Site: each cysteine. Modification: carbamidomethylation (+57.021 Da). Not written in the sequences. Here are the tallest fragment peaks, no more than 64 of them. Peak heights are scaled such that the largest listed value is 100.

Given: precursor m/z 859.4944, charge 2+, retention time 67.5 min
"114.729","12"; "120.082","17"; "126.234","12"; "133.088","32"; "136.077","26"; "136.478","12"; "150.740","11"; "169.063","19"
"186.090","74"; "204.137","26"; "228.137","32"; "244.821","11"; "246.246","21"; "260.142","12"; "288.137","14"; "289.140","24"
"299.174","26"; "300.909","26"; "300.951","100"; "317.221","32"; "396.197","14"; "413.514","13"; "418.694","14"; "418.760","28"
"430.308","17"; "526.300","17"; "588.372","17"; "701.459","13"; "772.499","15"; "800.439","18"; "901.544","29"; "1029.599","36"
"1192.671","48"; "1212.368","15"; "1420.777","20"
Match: GQLNLYQEALASILGK
Certainty: 99%
Monoisotopic mass: 1716.9410 Da
Mass error: +19.3 ppm
Intensity explained: 52%
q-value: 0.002
Protein match: ATP-dependent helicase/nuclease subunit A (addA, A0A7Z8G4J8)
Residues: 1227-1242
Protein's organism: Carnobacterium divergens
Neutral mass: 1716.974 Da
Ions assigned: b2 = 186.090; y11 = 1192.671; y10 = 1029.599; int. LN = 228.137; y3 = 317.221; y9 = 901.544; b3 = 299.174; immonium Y = 136.077; y2 = 204.137; b2-NH3 = 169.063; y4 = 430.308; b5 = 526.300; y6 = 588.372; y8 = 772.499; b4-NH3 = 396.197; y7 = 701.459

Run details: Recorded for this sample: material: bacterial cells; medium: meat simulation medium; time: exponential growth phase. Protease used: trypsin. The instrument in this experiment was Q Exactive HF-X; ions were fragmented by HCD.